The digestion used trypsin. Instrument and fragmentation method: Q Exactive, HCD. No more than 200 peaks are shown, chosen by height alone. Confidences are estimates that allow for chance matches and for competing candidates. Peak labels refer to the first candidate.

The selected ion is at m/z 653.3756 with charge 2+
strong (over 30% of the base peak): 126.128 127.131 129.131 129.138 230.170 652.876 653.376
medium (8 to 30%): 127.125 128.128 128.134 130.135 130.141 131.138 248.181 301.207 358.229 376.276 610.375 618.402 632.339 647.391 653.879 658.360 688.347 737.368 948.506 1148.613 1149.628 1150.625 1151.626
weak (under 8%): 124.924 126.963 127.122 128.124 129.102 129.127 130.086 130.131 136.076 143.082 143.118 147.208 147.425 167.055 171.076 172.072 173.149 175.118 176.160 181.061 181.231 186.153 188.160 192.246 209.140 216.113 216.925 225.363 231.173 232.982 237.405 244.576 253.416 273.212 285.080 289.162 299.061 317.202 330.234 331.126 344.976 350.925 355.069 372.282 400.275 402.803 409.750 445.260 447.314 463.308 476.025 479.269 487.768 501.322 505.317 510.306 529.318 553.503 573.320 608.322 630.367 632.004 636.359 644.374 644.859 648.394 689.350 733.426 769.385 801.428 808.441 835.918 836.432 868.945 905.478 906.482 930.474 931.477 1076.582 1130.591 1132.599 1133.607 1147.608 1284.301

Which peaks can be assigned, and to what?
mz,ion
376.276,y1
505.317,y2
618.402,y3
733.426,y4
358.229,b1
445.260,b2
573.320,b3
688.347,b4
801.428,b5
930.474,b6
330.234,a1
644.374,p-H2O++
644.859,p-NH3++
653.376,p++
331.126,int SQD
230.170,tag ion
126.128,reporter ion
127.122,reporter ion
127.125,reporter ion
127.131,reporter ion
128.124,reporter ion
128.128,reporter ion
128.134,reporter ion
129.127,reporter ion
129.131,reporter ion
129.138,reporter ion
130.131,reporter ion
130.135,reporter ion
130.141,reporter ion
131.138,reporter ion
231.173,tag ion 13C
653.879,p++ 13C
689.350,b4 13C
931.477,b6 13C

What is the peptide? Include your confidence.
[TMT6plex]-QSQDLEK[TMT6plex] 99%

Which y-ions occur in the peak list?
y1, y2, y3 and y4.

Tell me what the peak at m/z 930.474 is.
The peak at m/z 930.474 is the ion b6, which here means the first 6 residues (QSQDLE), charge 1+.

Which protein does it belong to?
Beta-1,3-glucosyltransferase (B3GLCT, Q6Y288), residues 38 to 44.